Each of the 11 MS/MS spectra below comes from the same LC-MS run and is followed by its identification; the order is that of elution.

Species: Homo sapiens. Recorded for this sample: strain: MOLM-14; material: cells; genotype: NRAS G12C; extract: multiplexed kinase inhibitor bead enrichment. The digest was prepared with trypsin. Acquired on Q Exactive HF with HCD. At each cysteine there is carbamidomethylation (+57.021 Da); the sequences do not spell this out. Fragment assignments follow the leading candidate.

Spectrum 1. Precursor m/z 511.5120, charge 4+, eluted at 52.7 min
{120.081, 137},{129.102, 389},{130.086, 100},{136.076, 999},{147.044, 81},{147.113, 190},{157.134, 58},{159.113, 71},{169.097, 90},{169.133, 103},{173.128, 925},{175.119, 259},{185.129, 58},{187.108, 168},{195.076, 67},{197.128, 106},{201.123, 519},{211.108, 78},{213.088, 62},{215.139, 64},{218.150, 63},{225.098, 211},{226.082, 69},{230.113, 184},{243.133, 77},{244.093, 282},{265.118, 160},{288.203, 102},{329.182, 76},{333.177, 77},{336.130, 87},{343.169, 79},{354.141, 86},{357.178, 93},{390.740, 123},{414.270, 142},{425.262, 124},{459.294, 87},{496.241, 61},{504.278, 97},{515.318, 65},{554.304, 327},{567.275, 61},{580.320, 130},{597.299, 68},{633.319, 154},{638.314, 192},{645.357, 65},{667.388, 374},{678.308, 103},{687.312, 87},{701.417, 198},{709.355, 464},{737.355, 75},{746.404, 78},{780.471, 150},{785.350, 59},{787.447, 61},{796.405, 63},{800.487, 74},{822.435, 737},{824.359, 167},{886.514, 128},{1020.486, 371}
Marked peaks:
136.076	Y immonium
175.119	y1
357.178	int LEN
580.320	y4
597.299	y9^2
709.355	y5
737.355	b6
Best hit: LQHQTELENQLEYNKR
Certainty: 90%
Next best: none found
Mods: none | Mass error: +0.4 ppm | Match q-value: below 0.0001 | Protein: Serine/threonine-protein kinase TAO3 (TAOK3, Q9H2K8) | Position in protein: 677-692
Looks chimeric with: TQKPPQKPAPAVVSVTPAVK [z=4] - y1 147.113, b2 230.113, y4 414.270, y5 515.318, y7 701.417, y8 800.487

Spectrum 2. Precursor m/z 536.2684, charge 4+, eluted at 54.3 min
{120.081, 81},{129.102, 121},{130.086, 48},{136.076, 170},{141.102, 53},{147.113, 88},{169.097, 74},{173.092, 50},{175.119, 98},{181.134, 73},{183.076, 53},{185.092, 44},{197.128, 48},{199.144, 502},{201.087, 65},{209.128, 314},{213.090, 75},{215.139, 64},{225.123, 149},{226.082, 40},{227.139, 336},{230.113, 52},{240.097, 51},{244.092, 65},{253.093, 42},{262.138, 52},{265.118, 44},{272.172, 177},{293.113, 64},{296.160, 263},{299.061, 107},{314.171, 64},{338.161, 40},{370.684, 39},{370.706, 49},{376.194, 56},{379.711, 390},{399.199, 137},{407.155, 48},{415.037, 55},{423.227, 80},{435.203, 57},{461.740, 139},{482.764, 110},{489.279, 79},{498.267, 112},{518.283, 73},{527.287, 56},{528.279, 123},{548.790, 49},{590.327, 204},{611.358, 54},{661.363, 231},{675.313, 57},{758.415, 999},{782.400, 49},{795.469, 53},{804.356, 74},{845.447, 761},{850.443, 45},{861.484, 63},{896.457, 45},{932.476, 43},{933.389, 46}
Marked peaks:
129.102	y1-H2O
130.086	y1-NH3
147.113	y1
262.138	y2
338.161	b5^2
399.199	y3
498.267	y4
528.279	b4
548.790	y9^2
675.313	b5
804.356	b6
850.443	y7-NH3
Best hit: LREEM(+15.99)EEITQQQLVHDK
Certainty: 90%
Next best: none found
Mods: oxidation on M5 | Mass error: +1.0 ppm | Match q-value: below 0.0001 | Protein: Serine/threonine-protein kinase mTOR (MTOR, P42345) | Position in protein: 282-298

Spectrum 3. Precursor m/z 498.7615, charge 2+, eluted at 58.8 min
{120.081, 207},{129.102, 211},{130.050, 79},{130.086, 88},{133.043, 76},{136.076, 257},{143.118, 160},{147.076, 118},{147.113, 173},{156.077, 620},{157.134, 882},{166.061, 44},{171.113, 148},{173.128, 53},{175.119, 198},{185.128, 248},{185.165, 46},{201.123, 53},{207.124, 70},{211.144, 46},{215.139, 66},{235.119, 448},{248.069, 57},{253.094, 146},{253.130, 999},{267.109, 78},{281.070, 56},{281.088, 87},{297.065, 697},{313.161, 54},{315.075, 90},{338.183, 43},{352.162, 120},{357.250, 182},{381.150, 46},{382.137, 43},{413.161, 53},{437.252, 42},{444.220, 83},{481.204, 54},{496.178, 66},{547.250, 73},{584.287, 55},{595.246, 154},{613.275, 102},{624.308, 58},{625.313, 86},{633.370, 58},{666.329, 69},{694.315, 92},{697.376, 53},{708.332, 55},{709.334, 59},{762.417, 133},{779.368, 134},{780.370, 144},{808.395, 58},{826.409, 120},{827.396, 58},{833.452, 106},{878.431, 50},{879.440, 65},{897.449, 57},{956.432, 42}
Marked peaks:
136.076	Y immonium
143.118	a2
171.113	b2
175.119	y1
338.183	y2
437.252	y3
584.287	y4
633.370	y5-CH4SO
697.376	y5
762.417	y6-CH4SO
826.409	y6
833.452	y7-CH4SO
879.440	y7-H2O
897.449	y7
Best hit: VAELM(+15.99)VYR
Certainty: 90%
Next best: none found
Mods: oxidation on M5 | Mass error: -2.6 ppm | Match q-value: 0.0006 | Protein: TELO2-interacting protein 1 homolog (TTI1, O43156) | Position in protein: 268-275

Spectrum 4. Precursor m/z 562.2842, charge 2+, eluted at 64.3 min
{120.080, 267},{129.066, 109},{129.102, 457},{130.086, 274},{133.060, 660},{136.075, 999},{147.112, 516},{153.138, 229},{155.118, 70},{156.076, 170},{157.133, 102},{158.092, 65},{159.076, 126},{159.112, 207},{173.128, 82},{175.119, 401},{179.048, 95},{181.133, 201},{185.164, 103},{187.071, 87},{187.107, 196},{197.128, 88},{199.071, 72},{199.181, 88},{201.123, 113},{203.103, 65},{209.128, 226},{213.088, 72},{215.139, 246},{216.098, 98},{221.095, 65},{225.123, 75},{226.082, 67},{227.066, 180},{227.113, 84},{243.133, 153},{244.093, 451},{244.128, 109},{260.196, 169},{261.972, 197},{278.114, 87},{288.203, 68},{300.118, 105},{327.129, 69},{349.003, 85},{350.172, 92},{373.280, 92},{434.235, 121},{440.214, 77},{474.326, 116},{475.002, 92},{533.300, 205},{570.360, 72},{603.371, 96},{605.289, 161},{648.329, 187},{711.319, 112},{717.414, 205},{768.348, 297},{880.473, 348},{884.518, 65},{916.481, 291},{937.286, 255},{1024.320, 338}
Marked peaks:
129.102	y1-H2O
130.086	y1-NH3
136.075	Y immonium
147.112	y1
216.098	a2
226.082	b2-H2O
227.066	b2-NH3
244.093	b2
260.196	y2
373.280	y3
474.326	y4
603.371	y5
717.414	y6
880.473	y7
Best hit: DQYNETLLK
Certainty: 99%
Next best: none found
Mods: none | Mass error: -1.7 ppm | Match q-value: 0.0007 | Protein: Exocyst complex component 6 (EXOC6, Q8TAG9) | Position in protein: 422-430

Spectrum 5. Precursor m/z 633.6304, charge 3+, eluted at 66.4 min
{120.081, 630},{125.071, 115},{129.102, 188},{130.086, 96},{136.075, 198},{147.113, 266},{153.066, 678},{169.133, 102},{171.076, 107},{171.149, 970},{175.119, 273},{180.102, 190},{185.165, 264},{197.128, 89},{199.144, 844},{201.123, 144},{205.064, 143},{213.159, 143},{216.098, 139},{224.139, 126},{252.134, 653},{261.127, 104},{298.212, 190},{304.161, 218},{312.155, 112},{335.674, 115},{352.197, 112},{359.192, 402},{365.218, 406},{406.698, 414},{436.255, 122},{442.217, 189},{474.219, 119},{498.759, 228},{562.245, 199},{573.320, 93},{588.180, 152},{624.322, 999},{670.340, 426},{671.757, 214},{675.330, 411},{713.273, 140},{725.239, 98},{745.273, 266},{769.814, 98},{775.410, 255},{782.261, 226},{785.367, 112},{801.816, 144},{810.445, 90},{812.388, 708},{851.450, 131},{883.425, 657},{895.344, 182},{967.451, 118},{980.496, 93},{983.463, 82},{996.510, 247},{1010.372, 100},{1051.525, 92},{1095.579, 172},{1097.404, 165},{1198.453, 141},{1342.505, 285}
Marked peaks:
120.081	F immonium
129.102	y1-H2O
130.086	y1-NH3
147.113	y1
180.102	y3^2
197.128	b2-H2O
335.674	y6^2
352.197	b3
359.192	y3
474.219	y4
670.340	y6
785.367	y7
967.451	b9
Best hit: ITHPTDTSNFDPVDPDK
Certainty: 90%
Next best: none found
Mods: none | Mass error: -0.0 ppm | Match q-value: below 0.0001 | Protein: Serine/threonine-protein kinase LATS1 (LATS1, O95835) | Position in protein: 1030-1046

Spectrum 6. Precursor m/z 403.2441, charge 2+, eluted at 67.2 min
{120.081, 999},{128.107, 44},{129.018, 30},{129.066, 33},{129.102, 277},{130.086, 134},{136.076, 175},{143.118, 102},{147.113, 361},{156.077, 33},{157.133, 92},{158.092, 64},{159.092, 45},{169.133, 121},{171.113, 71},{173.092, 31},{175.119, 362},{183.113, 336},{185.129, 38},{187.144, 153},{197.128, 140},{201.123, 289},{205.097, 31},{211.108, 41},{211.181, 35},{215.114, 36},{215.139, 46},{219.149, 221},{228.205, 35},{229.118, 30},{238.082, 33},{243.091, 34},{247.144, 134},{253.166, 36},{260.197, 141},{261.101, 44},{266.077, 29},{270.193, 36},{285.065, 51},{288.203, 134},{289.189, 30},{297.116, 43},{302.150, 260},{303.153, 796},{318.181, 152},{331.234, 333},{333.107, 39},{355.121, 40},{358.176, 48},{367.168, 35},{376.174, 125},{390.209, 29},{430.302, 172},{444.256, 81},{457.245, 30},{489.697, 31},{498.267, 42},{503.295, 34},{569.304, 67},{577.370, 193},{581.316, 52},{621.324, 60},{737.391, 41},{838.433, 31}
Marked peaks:
120.081	F immonium
129.102	y1-H2O
130.086	y1-NH3
147.113	y1
201.123	a2
211.108	b2-H2O
229.118	b2
260.197	y2
289.189	y5^2
318.181	int FVA
331.234	y3
358.176	b3-H2O
430.302	y4
457.245	b4-H2O
577.370	y5
Best hit: EVFVAIK
Certainty: 98%
Next best: none found
Mods: none | Mass error: -1.1 ppm | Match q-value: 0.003 | Protein: Ephrin type-B receptor 3 (EPHB3, P54753) | Position in protein: 659-665

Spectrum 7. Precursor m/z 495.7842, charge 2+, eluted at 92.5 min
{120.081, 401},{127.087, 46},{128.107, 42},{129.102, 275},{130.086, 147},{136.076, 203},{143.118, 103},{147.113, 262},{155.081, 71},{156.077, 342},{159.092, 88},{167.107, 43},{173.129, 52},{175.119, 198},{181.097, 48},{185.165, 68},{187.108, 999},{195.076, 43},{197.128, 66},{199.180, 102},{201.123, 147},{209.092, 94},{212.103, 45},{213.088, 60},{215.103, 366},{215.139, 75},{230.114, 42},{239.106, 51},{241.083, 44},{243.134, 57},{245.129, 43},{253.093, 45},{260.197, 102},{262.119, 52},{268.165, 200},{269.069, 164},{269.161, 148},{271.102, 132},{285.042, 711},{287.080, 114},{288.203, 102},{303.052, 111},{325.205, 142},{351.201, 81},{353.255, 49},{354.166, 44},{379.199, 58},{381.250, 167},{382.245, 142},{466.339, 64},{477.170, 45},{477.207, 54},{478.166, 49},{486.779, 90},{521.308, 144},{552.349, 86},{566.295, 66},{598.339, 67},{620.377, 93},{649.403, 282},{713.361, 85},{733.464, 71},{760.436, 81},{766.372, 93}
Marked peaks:
120.081	F immonium
129.102	y1-H2O
130.086	y1-NH3
147.113	y1
230.114	a2
241.083	b2-NH3
260.197	y2
354.166	b3-NH3
486.779	precursor-H2O^2
521.308	y4
566.295	b5-H2O
620.377	y5
713.361	b6-H2O
733.464	y6
Best hit: QELVNFLK
Certainty: 99%
Next best: none found
Mods: none | Mass error: -0.7 ppm | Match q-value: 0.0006 | Protein: Serine/threonine-protein phosphatase 4 regulatory subunit 3A (PPP4R3A, Q6IN85) | Position in protein: 329-336

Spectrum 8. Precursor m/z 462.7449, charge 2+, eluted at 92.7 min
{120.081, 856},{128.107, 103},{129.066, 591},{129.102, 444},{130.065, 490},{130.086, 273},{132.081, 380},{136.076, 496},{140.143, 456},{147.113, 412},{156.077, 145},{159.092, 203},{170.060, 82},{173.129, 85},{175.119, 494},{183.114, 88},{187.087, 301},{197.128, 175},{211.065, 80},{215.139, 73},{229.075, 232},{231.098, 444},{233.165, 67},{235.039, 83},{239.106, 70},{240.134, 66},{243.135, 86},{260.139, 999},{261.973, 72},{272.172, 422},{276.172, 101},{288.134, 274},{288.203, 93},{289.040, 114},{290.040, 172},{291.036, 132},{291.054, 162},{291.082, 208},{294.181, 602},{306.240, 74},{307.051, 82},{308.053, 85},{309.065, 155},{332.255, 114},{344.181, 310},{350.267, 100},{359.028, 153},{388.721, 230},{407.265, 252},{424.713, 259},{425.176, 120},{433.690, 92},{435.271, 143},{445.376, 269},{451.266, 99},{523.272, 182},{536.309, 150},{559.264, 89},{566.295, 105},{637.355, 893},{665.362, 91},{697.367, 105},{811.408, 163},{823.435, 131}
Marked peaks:
120.081	F immonium
129.102	y1-H2O
130.086	y1-NH3
147.113	y1
159.092	W immonium
260.139	a2
276.172	y2-H2O
288.134	b2
294.181	y2
344.181	int TEI
407.265	y3
536.309	y4
637.355	y5
823.435	y6
Best hit: TWTEIFK
Certainty: 99%
Next best: none found
Mods: none | Mass error: -0.0 ppm | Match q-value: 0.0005 | Protein: Receptor-type tyrosine-protein kinase FLT3 (FLT3, P36888) | Position in protein: 713-719

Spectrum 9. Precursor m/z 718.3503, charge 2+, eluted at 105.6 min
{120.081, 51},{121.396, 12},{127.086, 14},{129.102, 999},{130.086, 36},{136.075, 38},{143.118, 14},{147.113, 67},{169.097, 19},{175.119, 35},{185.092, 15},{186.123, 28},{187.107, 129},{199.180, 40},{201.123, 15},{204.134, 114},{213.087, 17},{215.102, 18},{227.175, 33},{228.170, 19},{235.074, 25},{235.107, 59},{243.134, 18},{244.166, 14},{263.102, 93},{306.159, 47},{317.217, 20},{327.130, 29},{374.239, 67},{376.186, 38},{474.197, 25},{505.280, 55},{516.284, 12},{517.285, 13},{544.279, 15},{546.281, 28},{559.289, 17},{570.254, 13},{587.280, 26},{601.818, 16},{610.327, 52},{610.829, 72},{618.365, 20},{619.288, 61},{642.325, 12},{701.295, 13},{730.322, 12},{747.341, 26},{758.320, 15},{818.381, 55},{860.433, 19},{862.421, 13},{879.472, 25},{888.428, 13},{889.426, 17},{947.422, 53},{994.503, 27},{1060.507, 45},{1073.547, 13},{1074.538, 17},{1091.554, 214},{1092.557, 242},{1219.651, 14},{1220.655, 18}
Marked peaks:
120.081	F immonium
175.119	y1
235.107	a2
263.102	b2
306.159	y2
376.186	b3
619.288	y5
730.322	y6-NH3
747.341	y6
818.381	y7
947.422	y8
1060.507	y9
Best hit: DFLLEAQPTDMR
Certainty: 99%
Next best: none found
Mods: none | Mass error: +3.3 ppm | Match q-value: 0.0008 | Protein: Activated CDC42 kinase 1 (TNK2, Q07912) | Position in protein: 383-394

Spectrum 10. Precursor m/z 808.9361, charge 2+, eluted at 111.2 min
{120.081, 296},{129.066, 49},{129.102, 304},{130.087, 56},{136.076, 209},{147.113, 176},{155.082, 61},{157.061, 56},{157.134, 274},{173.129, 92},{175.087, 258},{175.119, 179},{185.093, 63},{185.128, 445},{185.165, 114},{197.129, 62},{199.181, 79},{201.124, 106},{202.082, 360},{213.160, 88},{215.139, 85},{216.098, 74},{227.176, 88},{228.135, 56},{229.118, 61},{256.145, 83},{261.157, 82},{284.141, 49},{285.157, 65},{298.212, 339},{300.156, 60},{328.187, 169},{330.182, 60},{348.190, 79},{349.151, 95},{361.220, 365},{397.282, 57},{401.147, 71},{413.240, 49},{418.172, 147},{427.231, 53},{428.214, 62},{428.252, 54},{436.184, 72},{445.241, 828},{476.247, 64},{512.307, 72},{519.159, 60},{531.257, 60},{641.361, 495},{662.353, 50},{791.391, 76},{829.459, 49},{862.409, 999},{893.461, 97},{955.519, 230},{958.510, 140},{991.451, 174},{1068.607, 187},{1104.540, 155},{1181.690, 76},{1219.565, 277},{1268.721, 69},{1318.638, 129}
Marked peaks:
120.081	F immonium
129.102	y1-H2O
130.087	y1-NH3
147.113	y1
202.082	b2
261.157	y2
348.190	y3
349.151	b3
418.172	b4-H2O
427.231	y4-H2O
428.214	y4-NH3
428.252	int LTNV
436.184	b4
445.241	y4
531.257	b5-H2O
641.361	y6
662.353	b6
955.519	y9
1068.607	y10
1181.690	y11
1268.721	y12
Best hit: SNFSLLTNVPVPSNK
Certainty: 99%
Next best: none found
Mods: none | Mass error: +0.4 ppm | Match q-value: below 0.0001 | Protein: 3',5'-cyclic-AMP phosphodiesterase 4A (PDE4A, P27815) | Position in protein: 193-207

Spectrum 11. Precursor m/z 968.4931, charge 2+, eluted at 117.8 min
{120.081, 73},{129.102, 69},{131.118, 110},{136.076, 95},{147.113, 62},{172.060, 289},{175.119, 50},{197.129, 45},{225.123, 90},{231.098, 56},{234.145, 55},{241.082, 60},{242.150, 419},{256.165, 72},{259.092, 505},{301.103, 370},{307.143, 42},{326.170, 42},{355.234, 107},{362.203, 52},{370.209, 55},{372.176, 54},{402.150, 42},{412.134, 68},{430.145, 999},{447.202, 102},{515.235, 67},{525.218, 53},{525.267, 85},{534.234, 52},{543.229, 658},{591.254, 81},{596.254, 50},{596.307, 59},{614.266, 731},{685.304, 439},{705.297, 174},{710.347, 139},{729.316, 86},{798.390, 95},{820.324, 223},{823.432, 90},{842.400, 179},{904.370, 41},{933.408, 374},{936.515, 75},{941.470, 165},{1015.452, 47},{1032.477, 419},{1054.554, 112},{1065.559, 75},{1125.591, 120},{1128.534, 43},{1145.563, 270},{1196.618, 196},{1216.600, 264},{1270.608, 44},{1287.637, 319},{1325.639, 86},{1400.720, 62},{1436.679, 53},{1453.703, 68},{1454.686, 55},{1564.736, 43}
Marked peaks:
129.102	y1-H2O
136.076	Y immonium
147.113	y1
225.123	b2-NH3
234.145	y2
242.150	b2
355.234	b3
362.203	y3
525.267	y4
596.307	y5
710.347	y6
823.432	y7
936.515	y8
1065.559	y9
1325.639	y11
1436.679	y12-NH3
1453.703	y12
1564.736	y13-NH3
Best hit: LQLQQEMELLNAYQSK
Certainty: 99%
Next best: none found
Mods: none | Mass error: -2.8 ppm | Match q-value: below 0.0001 | Protein: Serine/threonine-protein kinase TAO3 (TAOK3, Q9H2K8) | Position in protein: 800-815